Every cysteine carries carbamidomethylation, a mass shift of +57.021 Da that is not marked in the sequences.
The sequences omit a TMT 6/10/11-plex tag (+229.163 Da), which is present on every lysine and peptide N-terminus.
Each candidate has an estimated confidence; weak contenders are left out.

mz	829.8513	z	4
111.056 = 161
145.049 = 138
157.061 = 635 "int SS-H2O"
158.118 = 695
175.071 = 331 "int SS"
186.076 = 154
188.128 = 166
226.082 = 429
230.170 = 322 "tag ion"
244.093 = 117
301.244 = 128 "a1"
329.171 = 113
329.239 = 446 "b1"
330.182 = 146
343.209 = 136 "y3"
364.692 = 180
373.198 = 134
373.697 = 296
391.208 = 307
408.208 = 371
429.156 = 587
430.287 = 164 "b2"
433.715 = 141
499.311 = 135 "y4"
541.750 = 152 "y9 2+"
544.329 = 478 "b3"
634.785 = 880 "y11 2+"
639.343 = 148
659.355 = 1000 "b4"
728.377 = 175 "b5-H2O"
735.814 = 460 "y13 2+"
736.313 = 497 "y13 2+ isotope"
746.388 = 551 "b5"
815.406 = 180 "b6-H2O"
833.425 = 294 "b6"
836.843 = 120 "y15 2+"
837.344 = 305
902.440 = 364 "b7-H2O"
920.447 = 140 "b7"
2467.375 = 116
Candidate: VTNDSSSSSSSSSSDSDSDGEEHDSDRAPR
Assignment confidence: probable
Modifications: only the fixed ones; Molecular formula: C122[13C]4H199N40[15N]O64; Calculated monoisotopic mass: 3315.3682 Da; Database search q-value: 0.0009; Protein: NADH:ubiquinone oxidoreductase core subunit V3 (Ndufv3, Q3U422); Residues: 148-177; Observed mass: 3315.376 Da; Order not shown by the fragments: S8-D15, S16-D17, S18-D19, G20-E21, E22-D26, A28-R30

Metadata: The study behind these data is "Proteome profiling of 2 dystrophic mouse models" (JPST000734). The material is from Mus musculus. Experimental condition: strain: C57BL/6 background; material: tibialis anterior muscle; health: mixed: healthy and Duchenne muscular dystrophy models; multiplexed genotypes: wild type, mdx, mdx52 (3 mice each); fraction: IEF fraction 08. Digestion was done with trypsin. Instrument = Q Exactive; fragmentation = HCD.